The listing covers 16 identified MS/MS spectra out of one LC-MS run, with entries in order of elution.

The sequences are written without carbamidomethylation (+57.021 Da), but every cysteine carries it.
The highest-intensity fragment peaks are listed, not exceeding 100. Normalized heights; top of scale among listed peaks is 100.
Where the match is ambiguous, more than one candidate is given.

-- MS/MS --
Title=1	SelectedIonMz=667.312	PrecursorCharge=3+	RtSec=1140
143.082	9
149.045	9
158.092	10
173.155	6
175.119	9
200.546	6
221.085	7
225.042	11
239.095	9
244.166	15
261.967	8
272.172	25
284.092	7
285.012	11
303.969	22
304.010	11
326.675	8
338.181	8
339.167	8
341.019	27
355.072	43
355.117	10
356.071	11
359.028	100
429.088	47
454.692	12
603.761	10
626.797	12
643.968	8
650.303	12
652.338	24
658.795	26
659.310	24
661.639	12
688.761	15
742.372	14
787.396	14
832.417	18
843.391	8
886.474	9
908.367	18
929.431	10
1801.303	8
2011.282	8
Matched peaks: [(175.12, "y1"), (272.17, "y2"), (652.34, "y6"), (326.68, "y6^2"), (742.37, "y13^2"), (843.39, "y15^2"), (929.43, "y17^2"), (143.08, "b2"), (158.09, "y1-17"), (661.64, "precursor-17^3")]
Candidate: AAGDDSPHRQPSEPPGEPR (prob. 0.90)
Modified residues: none
Intensity explained: 18%
Observed mass: 1998.914 Da
Residues whose order the peaks leave open: G3-D4, D5-S6, P7-E13, P14-E17

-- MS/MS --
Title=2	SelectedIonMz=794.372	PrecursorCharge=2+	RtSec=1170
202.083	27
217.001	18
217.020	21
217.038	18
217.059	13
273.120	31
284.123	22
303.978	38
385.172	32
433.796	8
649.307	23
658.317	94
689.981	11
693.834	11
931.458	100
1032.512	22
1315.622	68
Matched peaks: [(931.46, "y10"), (1032.51, "y11"), (1315.62, "y14"), (658.32, "y14^2"), (693.83, "y15^2"), (202.08, "b2"), (273.12, "b3"), (649.31, "y14-18^2"), (284.12, "internal PGE"), (385.17, "internal PGET")]
Candidate: NSAPGETPATTANSGGR (prob. 0.90)
Modified residues: none
Intensity explained: 77%
Observed mass: 1586.729 Da
Residues whose order the peaks leave open: N1-S2, P4-E6, P8-R17

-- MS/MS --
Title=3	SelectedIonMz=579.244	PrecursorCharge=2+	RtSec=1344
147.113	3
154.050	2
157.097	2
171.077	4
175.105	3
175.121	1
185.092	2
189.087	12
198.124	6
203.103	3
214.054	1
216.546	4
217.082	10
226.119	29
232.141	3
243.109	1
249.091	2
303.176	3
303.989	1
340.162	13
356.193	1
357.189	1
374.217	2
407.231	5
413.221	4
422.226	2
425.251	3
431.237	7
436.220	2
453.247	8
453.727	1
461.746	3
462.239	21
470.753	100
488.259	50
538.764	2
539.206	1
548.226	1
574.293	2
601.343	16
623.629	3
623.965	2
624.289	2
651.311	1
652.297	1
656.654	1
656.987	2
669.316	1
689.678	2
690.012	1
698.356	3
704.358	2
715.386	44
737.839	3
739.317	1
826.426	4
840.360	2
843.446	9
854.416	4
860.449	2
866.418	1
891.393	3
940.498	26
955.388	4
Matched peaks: [(147.11, "y1"), (624.29, "y5"), (739.32, "y6"), (840.36, "y7"), (955.39, "y8"), (203.10, "b2"), (891.39, "y8-64"), (185.09, "b2-18"), (175.11, "a2")]
Candidate: TTDTDGSWM(ox)K (prob. 0.90)
Modified residues: oxidation on M9
Intensity explained: 5%
Observed mass: 1156.473 Da
Residues whose order the peaks leave open: G6-M9
Probable co-eluting peptide: SEPQNLGGAAGR (2+, m/z 578.79): y1 175.12, b2 217.08, y2 232.14, y4 374.22, y5 431.24, y6 488.26, y7 601.34, y8 715.39, y9 843.45, y10 940.50

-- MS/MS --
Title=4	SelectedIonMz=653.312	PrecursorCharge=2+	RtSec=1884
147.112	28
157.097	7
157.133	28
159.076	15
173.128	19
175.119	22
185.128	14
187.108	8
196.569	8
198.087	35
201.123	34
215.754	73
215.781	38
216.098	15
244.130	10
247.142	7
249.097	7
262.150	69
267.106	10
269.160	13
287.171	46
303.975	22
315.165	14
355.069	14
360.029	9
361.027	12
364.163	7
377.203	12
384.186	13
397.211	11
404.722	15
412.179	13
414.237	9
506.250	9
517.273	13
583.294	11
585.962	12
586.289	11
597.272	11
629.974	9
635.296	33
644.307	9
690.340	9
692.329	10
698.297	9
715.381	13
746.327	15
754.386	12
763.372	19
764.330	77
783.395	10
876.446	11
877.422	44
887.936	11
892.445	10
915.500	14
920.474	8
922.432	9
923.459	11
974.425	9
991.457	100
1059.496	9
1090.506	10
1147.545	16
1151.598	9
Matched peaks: [(147.11, "y1"), (377.20, "y3"), (506.25, "y4"), (635.30, "y5"), (764.33, "y6"), (877.42, "y7"), (991.46, "y8"), (1090.51, "y9"), (1147.55, "y10"), (159.08, "b2"), (216.10, "b3"), (315.17, "b4"), (746.33, "y6-18"), (974.43, "y8-17"), (198.09, "b3-18"), (412.18, "b5-17"), (287.17, "a4"), (644.31, "precursor-18^2"), (244.13, "internal SGV")]
Candidate: ASGVNIEEETEK (prob. 0.99)
Modified residues: none
Intensity explained: 42%
Observed mass: 1304.609 Da
Residues whose order the peaks leave open: A1-S2, T10-E11

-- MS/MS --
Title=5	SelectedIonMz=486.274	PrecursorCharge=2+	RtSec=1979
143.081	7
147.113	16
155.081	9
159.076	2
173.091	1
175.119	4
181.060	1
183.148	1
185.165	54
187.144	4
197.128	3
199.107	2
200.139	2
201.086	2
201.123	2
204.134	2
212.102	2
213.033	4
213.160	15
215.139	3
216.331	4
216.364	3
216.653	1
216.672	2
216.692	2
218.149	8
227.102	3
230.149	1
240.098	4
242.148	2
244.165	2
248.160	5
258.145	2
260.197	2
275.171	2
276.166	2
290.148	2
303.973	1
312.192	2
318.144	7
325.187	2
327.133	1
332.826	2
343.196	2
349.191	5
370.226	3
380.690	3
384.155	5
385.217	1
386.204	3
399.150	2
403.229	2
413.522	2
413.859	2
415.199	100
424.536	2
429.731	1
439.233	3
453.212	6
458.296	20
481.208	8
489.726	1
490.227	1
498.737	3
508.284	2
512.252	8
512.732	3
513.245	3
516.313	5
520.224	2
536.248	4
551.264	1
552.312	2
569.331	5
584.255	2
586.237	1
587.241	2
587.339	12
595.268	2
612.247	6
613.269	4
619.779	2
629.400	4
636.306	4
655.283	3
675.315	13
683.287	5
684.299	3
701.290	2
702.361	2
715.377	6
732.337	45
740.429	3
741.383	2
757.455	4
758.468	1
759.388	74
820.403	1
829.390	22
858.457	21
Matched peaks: [(147.11, "y1"), (248.16, "y2"), (458.30, "y4"), (587.34, "y5"), (702.36, "y6"), (759.39, "y7"), (858.46, "y8"), (429.73, "y8^2"), (213.16, "b2"), (230.15, "y2-18"), (569.33, "y5-18"), (741.38, "y7-18"), (185.17, "a2"), (312.19, "internal PLT"), (399.15, "internal GDEP")]
Candidate: IVGDEPLTK (prob. 0.99)
Modified residues: none
Intensity explained: 35%
Observed mass: 970.533 Da
Residues whose order the peaks leave open: P6-L7

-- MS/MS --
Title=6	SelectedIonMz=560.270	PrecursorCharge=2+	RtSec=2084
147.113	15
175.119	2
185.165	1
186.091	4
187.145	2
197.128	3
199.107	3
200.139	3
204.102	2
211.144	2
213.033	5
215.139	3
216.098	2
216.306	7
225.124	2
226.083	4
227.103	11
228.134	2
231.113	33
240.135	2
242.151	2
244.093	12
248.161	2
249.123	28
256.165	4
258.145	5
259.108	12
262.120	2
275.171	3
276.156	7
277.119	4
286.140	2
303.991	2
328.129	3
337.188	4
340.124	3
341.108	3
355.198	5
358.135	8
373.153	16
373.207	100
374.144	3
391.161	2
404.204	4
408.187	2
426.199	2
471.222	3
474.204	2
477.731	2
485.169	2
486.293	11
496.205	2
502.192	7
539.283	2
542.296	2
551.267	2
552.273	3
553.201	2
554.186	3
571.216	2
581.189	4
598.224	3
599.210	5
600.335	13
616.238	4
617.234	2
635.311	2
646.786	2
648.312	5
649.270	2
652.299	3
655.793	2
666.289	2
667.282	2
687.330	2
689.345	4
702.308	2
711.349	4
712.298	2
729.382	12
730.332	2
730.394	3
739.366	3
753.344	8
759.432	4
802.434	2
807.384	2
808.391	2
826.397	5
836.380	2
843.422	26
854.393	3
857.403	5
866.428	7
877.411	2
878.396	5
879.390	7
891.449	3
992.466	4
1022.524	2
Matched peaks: [(147.11, "y1"), (276.16, "y2"), (373.21, "y3"), (486.29, "y4"), (600.34, "y5"), (729.38, "y6"), (843.42, "y7"), (277.12, "b2"), (391.16, "b3"), (258.15, "y2-18"), (355.20, "y3-18"), (826.40, "y7-17"), (259.11, "b2-18"), (373.15, "b3-18"), (502.19, "b4-18"), (616.24, "b5-18"), (249.12, "a2"), (551.27, "precursor-18^2"), (199.11, "internal PE-28"), (200.14, "internal NI-28"), (211.14, "internal IP"), (216.10, "internal NE-28"), (226.08, "internal NE-18"), (227.10, "internal PE"), (228.13, "internal NI"), (244.09, "internal NE"), (262.12, "internal FN"), (340.12, "internal NEN-18"), (358.14, "internal NEN"), (471.22, "internal NENI")]
Candidate: EFNENIPEK (prob. 0.99)
Modified residues: none
Intensity explained: 59%
Observed mass: 1118.525 Da
Residues whose order the peaks leave open: E1-F2

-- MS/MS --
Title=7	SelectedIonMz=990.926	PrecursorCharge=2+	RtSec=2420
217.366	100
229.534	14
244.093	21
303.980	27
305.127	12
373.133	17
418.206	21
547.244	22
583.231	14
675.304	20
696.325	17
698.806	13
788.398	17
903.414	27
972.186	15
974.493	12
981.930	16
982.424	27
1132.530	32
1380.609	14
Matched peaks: [(418.21, "y3"), (547.24, "y4"), (675.30, "y5"), (788.40, "y6"), (903.41, "y7"), (1132.53, "y9"), (1380.61, "y11"), (244.09, "b2"), (373.13, "b3"), (583.23, "b5-18"), (981.93, "precursor-18^2"), (982.42, "precursor-17^2")]
Candidate: QDELDTM(ox)TQDLQEQDR (prob. 0.99)
Modified residues: oxidation on M7
Intensity explained: 54%
Observed mass: 1979.837 Da
Residues whose order the peaks leave open: Q1-D2, L4-D5, T6-M7, T8-Q9, Q14-R16

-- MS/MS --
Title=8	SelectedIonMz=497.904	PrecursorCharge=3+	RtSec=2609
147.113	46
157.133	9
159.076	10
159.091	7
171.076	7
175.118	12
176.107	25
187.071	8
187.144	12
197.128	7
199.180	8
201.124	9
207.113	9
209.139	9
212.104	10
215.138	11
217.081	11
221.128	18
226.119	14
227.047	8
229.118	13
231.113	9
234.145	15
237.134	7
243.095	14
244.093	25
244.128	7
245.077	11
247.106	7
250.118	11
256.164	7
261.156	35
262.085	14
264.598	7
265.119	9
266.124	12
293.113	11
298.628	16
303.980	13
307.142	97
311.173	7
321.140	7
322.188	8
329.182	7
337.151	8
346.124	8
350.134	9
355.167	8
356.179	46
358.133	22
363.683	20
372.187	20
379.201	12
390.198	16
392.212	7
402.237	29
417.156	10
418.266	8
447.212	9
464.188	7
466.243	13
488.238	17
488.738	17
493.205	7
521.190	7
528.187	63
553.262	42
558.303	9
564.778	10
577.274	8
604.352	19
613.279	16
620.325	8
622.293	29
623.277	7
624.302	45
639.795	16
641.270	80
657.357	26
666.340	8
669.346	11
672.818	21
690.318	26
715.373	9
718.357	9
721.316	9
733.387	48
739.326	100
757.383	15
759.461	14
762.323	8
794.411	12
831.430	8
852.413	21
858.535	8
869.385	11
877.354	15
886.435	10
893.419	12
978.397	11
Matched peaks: [(147.11, "y1"), (234.15, "y2"), (392.21, "y4"), (620.33, "y6"), (757.38, "y7"), (886.44, "y8"), (564.78, "y10^2"), (622.29, "y11^2"), (672.82, "y12^2"), (231.11, "b2-18"), (221.13, "a2")]
Candidate: FTDELEHVESASK (prob. 0.90)
Modified residues: none
Intensity explained: 11%
Observed mass: 1490.690 Da
Residues whose order the peaks leave open: E4-L5, V8-E9, S10-A11

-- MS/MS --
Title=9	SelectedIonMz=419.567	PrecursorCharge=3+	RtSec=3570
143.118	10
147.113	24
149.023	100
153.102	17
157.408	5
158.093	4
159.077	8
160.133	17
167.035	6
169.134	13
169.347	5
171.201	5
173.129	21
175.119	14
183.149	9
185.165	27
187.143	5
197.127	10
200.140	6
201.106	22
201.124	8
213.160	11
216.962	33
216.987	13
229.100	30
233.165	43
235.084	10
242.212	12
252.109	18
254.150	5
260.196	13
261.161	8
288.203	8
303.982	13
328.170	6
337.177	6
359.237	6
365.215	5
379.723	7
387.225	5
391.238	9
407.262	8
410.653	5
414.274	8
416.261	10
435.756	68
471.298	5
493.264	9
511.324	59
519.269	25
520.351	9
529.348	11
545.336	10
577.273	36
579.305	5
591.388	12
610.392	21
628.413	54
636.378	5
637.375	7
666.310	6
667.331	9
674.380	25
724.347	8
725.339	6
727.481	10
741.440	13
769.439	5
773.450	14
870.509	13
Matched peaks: [(147.11, "y1"), (260.20, "y2"), (407.26, "y3"), (520.35, "y4"), (591.39, "y5"), (252.11, "b2"), (519.27, "b5"), (666.31, "b6"), (235.08, "b2-17")]
Candidate: NHPLGM(ox)AIFLK (prob. 0.90)
Modified residues: oxidation on M6
Intensity explained: 12%
Observed mass: 1255.679 Da
Residues whose order the peaks leave open: N1-H2, P3-G5

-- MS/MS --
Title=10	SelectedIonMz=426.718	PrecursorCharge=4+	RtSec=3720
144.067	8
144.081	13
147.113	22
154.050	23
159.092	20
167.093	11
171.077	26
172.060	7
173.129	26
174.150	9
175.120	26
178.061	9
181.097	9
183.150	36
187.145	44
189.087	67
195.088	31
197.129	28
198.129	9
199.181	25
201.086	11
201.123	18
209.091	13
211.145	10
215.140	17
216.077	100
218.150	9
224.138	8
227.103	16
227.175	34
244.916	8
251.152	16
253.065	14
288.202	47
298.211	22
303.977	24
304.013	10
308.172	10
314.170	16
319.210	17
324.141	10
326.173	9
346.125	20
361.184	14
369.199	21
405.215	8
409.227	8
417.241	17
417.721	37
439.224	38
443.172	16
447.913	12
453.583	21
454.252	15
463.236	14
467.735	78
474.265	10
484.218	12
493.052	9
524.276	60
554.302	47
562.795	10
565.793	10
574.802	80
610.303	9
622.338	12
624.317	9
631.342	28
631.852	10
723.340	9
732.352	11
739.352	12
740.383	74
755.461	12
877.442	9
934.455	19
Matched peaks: [(175.12, "y1"), (288.20, "y2"), (417.24, "y3"), (554.30, "y4"), (740.38, "y5"), (877.44, "y6"), (439.22, "y6^2"), (934.46, "y7"), (467.74, "y7^2"), (524.28, "y8^2"), (574.80, "y9^2"), (631.34, "y10^2"), (453.58, "y11^3"), (346.13, "b3"), (443.17, "b4"), (565.79, "y9-18^2"), (622.34, "y10-18^2"), (189.09, "a2"), (167.09, "internal GH-28"), (183.15, "internal PL-28"), (187.15, "internal LT-28"), (195.09, "internal GH"), (197.13, "internal LT-18"), (209.09, "internal EP-18"), (211.15, "internal PL"), (215.14, "internal LT"), (227.10, "internal EP"), (308.17, "internal LGH"), (159.09, "imm(W)")]
Candidate: SEEPLTLGHWHELR (prob. 0.99)
Modified residues: none
Intensity explained: 55%
Observed mass: 1702.843 Da
Residues whose order the peaks leave open: S1-E3

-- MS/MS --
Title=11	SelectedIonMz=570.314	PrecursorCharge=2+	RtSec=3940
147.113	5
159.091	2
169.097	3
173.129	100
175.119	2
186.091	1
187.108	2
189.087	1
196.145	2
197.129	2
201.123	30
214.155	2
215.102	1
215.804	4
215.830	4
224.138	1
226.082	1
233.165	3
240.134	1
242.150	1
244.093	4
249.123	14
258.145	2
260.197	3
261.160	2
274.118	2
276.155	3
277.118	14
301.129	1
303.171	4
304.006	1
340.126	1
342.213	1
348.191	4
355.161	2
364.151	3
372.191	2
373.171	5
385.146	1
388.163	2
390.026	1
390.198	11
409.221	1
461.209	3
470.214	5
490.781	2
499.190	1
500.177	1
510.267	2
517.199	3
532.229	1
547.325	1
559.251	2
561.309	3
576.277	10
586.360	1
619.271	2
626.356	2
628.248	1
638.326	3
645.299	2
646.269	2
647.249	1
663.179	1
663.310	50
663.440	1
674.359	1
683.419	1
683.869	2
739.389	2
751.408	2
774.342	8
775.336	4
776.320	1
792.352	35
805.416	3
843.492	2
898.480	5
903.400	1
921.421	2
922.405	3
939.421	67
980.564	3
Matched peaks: [(175.12, "y1"), (409.22, "y3"), (510.27, "y4"), (638.33, "y5"), (751.41, "y6"), (898.48, "y7"), (242.15, "b2"), (224.14, "b2-18"), (372.19, "b3-17"), (214.16, "a2"), (561.31, "precursor-18^2")]
Candidate: QLFLQTYAR (prob. 0.90)
Modified residues: none
Intensity explained: 5%
Observed mass: 1138.613 Da
Residues whose order the peaks leave open: Q1-L2, Y7-A8
Probable co-eluting peptide: SLFESWNEK (2+, m/z 570.27): y1 147.11, b2 201.12, y2 276.16, b3 348.19, y3 390.20, y4 576.28, y5 663.31, y6 792.35, y7 939.42

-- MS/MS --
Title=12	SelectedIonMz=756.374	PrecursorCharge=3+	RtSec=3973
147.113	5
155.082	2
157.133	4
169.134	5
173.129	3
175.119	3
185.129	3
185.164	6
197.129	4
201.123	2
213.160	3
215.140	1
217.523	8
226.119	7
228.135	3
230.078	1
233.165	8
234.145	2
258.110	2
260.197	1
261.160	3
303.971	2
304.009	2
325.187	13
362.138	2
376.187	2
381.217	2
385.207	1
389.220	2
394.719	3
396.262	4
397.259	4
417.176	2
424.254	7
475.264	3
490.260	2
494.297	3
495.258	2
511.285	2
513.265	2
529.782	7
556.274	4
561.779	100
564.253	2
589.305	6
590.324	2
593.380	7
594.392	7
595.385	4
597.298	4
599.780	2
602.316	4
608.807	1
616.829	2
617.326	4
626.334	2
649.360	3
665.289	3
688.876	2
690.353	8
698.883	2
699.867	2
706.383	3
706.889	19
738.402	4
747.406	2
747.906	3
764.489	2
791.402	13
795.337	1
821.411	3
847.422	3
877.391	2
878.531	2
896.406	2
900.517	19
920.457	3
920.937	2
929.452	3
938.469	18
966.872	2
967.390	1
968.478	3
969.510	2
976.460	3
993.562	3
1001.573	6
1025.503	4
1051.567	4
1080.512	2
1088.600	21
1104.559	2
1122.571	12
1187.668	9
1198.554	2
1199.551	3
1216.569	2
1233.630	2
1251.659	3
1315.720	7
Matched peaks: [(175.12, "y1"), (475.26, "y5"), (589.31, "y6"), (690.35, "y7"), (791.40, "y8"), (938.47, "y9"), (1051.57, "y10"), (213.16, "b2"), (556.27, "b5"), (1216.57, "b12"), (920.46, "y9-18"), (847.42, "y17-18^2"), (1198.55, "b12-18"), (185.16, "a2")]
Candidate: IVNDNPYGNGTAIFTTNGATAR (prob. 0.90)
Modified residues: none
Intensity explained: 15%
Observed mass: 2266.100 Da
Residues whose order the peaks leave open: I1-V2, N3-N5, P6-A12, G18-A21
Probable co-eluting peptide: VPQVSTPTLVEVSR (2+, m/z 756.42): b2 197.13, b3 325.19, b4 424.25, y4 490.26, b5 511.29, y8 900.52, y10 1088.60, y11 1187.67, y12 1315.72

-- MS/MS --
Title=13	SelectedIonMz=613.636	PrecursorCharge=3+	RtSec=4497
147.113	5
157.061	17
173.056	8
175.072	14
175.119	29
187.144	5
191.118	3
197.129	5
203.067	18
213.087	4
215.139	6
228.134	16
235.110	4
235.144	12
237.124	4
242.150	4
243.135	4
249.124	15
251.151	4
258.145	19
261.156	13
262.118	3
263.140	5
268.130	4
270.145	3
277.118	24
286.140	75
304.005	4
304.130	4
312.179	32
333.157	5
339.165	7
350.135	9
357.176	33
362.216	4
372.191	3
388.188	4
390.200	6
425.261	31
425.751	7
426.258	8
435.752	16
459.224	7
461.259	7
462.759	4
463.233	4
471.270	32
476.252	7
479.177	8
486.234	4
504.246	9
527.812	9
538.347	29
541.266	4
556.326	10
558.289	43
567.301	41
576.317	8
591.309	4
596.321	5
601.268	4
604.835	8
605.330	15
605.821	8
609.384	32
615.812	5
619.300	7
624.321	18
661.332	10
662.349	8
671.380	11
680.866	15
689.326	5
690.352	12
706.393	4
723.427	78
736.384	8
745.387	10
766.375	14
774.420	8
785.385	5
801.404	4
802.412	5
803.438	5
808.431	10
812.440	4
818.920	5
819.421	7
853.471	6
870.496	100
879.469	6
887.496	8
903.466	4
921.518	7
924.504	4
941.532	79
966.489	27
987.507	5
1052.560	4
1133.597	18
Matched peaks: [(147.11, "y1"), (261.16, "y2"), (390.20, "y3"), (558.29, "y5"), (671.38, "y6"), (808.43, "y7"), (921.52, "y8"), (461.26, "y8^2"), (1133.60, "y10"), (567.30, "y10^2"), (624.32, "y11^2"), (680.87, "y12^2"), (745.39, "y13^2"), (818.92, "y14^2"), (203.07, "b2"), (350.14, "b3"), (479.18, "b4"), (372.19, "y3-18"), (541.27, "y5-17"), (615.81, "y11-17^2"), (736.38, "y13-18^2"), (175.07, "a2"), (339.17, "internal ELN-18"), (357.18, "internal ELN"), (463.23, "internal PDLH"), (504.25, "internal FELN"), (576.32, "internal PDLHL"), (819.42, "y14^2 13C")]
Candidate: SDFELNPDLHLPAENK (prob. 0.99)
Modified residues: none
Intensity explained: 26%
Observed mass: 1837.886 Da
Residues whose order the peaks leave open: S1-D2, P7-D8, P12-A13

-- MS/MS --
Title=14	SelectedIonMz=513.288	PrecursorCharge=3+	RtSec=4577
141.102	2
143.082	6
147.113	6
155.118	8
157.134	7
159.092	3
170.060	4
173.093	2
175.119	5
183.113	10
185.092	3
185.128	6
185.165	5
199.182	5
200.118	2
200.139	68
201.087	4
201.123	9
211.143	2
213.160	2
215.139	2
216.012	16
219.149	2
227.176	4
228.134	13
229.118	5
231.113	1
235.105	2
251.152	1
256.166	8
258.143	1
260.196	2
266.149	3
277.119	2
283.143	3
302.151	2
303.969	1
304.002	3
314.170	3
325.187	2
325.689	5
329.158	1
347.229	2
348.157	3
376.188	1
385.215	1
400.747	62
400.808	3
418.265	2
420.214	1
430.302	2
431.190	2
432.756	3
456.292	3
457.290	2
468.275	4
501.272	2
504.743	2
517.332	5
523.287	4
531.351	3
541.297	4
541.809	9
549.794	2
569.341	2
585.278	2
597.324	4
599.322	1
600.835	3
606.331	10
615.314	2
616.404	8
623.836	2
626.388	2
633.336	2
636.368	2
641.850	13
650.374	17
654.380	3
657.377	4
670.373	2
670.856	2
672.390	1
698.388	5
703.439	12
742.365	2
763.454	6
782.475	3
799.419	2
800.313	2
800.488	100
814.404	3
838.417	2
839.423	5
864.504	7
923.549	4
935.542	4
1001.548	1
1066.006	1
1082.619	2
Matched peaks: [(175.12, "y1"), (456.29, "y4"), (650.37, "y6"), (325.69, "y6^2"), (763.45, "y7"), (864.50, "y8"), (432.76, "y8^2"), (935.54, "y9"), (468.28, "y9^2"), (1082.62, "y10"), (541.81, "y10^2"), (606.33, "y11^2"), (641.85, "y12^2"), (698.39, "y13^2"), (143.08, "b2"), (256.17, "b3"), (597.32, "y11-18^2")]
Candidate: AALAEFATLHGPALR (prob. 0.99)
Modified residues: none
Intensity explained: 18%
Observed mass: 1536.842 Da
Residues whose order the peaks leave open: H10-G11, P12-L14

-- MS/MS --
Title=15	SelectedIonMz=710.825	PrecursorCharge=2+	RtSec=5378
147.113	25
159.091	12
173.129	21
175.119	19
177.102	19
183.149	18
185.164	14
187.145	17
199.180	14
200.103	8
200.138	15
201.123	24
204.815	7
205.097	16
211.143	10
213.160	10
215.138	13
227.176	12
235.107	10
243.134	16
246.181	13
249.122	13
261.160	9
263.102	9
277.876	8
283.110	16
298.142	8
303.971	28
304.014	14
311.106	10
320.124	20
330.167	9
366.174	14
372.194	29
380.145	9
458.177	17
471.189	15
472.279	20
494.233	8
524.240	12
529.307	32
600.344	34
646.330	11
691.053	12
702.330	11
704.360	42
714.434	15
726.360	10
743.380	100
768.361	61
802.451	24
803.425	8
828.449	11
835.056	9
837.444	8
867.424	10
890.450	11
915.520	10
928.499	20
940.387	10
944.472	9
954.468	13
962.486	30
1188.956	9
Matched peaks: [(147.11, "y1"), (524.24, "y4"), (768.36, "y6"), (867.42, "y7"), (954.47, "y8"), (205.10, "b2"), (320.12, "b3"), (704.36, "y6-64"), (803.43, "y7-64"), (177.10, "a2")]
Candidate: GFDFSVPFTEM(ox)K (prob. 0.99)
Modified residues: oxidation on M11
Intensity explained: 21%
Observed mass: 1419.635 Da
Residues whose order the peaks leave open: G1-F2, P7-F8, T9-M11

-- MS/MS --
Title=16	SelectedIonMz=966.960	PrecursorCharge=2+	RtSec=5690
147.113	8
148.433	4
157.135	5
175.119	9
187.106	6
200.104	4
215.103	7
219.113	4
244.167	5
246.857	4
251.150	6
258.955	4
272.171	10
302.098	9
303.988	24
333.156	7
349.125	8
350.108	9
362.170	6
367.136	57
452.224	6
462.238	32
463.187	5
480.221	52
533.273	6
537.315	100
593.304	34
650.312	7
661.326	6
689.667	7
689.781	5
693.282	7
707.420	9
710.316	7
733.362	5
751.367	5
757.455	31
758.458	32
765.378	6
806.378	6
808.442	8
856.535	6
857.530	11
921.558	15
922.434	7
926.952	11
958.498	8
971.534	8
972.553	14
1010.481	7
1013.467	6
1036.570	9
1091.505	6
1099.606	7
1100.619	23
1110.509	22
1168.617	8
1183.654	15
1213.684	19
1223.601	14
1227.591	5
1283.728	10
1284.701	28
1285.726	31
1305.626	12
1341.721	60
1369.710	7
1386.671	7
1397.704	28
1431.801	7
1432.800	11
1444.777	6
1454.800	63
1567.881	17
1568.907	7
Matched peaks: [(147.11, "y1"), (462.24, "y4"), (533.27, "y5"), (661.33, "y6"), (922.43, "y8"), (1110.51, "y10"), (1223.60, "y11"), (1386.67, "y12"), (215.10, "b2"), (362.17, "b3"), (710.32, "b6"), (693.28, "b6-17"), (806.38, "b7-17"), (187.11, "a2")]
Candidate: DVFANYLTSNFQAPSMK (prob. 0.90)
Modified residues: none
Intensity explained: 13%
Observed mass: 1931.905 Da
Residues whose order the peaks leave open: D1-V2, A4-N5, T8-S9, N10-F11, P14-M16
Probable co-eluting peptide: DNHLLGTFDLTGIPPAPR (2+, m/z 967.51): y1 175.12, y2 272.17, b3 367.14, b4 480.22, y5 537.32, b5 593.30, y7 707.42, b7 751.37, b9 1013.47, y10 1036.57, b11 1227.59, y13 1341.72, b13 1397.70, y14 1454.80, y15 1567.88

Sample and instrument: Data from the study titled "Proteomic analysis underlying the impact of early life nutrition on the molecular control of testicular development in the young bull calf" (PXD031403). The sample originates from Bos taurus. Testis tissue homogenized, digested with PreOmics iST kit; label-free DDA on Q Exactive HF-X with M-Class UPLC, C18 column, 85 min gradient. The proteins underwent trypsin digestion. Fragmentation was done with HCD.